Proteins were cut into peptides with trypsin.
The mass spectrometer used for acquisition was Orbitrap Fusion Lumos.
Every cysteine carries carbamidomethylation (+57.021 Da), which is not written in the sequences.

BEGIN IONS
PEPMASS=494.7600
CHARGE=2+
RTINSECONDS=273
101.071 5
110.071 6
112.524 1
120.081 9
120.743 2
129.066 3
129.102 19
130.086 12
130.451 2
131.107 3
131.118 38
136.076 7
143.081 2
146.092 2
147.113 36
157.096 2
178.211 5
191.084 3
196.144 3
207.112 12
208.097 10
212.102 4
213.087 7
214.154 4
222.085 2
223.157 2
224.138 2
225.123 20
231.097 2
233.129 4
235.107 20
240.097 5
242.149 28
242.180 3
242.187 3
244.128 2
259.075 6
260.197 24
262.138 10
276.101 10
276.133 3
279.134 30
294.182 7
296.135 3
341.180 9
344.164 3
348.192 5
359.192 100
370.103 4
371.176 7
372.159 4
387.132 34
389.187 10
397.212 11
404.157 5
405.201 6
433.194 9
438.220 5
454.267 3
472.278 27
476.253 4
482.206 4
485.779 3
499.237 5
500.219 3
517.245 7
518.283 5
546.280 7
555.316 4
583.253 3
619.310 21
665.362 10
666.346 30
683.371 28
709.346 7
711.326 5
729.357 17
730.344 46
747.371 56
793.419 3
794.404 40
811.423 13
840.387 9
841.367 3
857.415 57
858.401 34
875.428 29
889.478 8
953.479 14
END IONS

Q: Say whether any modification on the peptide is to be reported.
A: Yes, it bears oxidation on M4.

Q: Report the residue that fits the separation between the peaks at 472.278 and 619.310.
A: They sit 147.032 apart, and that matches methionine (M) with oxidation (residue mass 147.035).

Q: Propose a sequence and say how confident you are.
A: {"IQQM[Oxidation]LPDK": 0.99}

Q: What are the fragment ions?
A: {"Imm-Q": 101.071, "y1-18": 129.102, "y1-17": 130.086, "y1": 147.113, "internal-PD": 213.087, "a2": 214.154, "b2-18": 224.138, "b2-17": 225.123, "b2": 242.149, "y2-18": 244.128, "y2": 262.138, "internal-QM[Oxidation]": 276.101, "y3-18": 341.180, "y3": 359.192, "internal-QM[Oxidation]L": 389.187, "internal-QQM[Oxidation]": 404.157, "y7^2+": 438.220, "y4-18": 454.267, "y4": 472.278, "b4-18": 499.237, "b4-17": 500.219, "b4": 517.245, "y5-64": 555.316, "y5": 619.310, "y6-64": 683.371, "y6-18": 729.357, "y6-17": 730.344, "y6": 747.371, "y7-18": 857.415, "y7-17": 858.401, "y7": 875.428}

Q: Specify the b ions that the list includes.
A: b2 and b4.